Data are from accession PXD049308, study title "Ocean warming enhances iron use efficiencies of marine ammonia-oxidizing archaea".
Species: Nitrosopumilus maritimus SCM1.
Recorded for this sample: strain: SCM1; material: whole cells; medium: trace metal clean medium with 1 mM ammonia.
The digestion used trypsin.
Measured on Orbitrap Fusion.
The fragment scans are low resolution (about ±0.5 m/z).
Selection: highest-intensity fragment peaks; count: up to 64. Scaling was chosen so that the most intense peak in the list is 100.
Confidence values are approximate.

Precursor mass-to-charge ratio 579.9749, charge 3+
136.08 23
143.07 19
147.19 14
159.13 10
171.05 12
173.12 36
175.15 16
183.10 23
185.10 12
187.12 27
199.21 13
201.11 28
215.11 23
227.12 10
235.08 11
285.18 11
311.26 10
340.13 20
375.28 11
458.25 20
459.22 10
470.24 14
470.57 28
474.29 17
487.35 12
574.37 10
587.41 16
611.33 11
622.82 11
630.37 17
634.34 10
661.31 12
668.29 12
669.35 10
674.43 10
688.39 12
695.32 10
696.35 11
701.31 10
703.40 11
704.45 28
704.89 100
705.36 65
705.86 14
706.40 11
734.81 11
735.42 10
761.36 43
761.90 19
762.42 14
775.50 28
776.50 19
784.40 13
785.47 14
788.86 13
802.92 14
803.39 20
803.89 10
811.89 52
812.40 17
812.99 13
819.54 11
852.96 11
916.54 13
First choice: SLPLEFFESTLQQAK
Est. probability: 0.99
Formula: C80H124N18O25; Calculated monoisotopic mass: 1736.8985 Da; Backbone bonds with an ion: 7 of 14; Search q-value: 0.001; From protein: DNA polymerase II large subunit (polC, A9A3Z0); Residues: 935-949; Precursor neutral mass: 1736.903 Da
Assigned peaks:
136.08 23 n/a
143.07 19 n/a
147.19 14 y1
159.13 10 n/a
171.05 12 n/a
173.12 36 a2
175.15 16 n/a
183.10 23 b2-H2O
185.10 12 n/a
187.12 27 n/a
199.21 13 n/a
201.11 28 b2
215.11 23 n/a
227.12 10 n/a
235.08 11 n/a
285.18 11 n/a
311.26 10 n/a
340.13 20 n/a
375.28 11 n/a
458.25 20 n/a
459.22 10 n/a
470.24 14 n/a
470.57 28 n/a
474.29 17 y4
487.35 12 n/a
574.37 10 n/a
587.41 16 y5
611.33 11 n/a
622.82 11 n/a
630.37 17 n/a
634.34 10 n/a
661.31 12 n/a
668.29 12 n/a
669.35 10 n/a
674.43 10 n/a
688.39 12 y6
695.32 10 n/a
696.35 11 n/a
701.31 10 n/a
703.40 11 n/a
704.45 28 n/a
704.89 100 n/a
705.36 65 n/a
705.86 14 n/a
706.40 11 n/a
734.81 11 n/a
735.42 10 n/a
761.36 43 b13(2+)
761.90 19 n/a
762.42 14 n/a
775.50 28 y7
776.50 19 n/a
784.40 13 n/a
785.47 14 n/a
788.86 13 n/a
802.92 14 n/a
803.39 20 n/a
803.89 10 n/a
811.89 52 n/a
812.40 17 n/a
812.99 13 n/a
819.54 11 n/a
852.96 11 n/a
916.54 13 n/a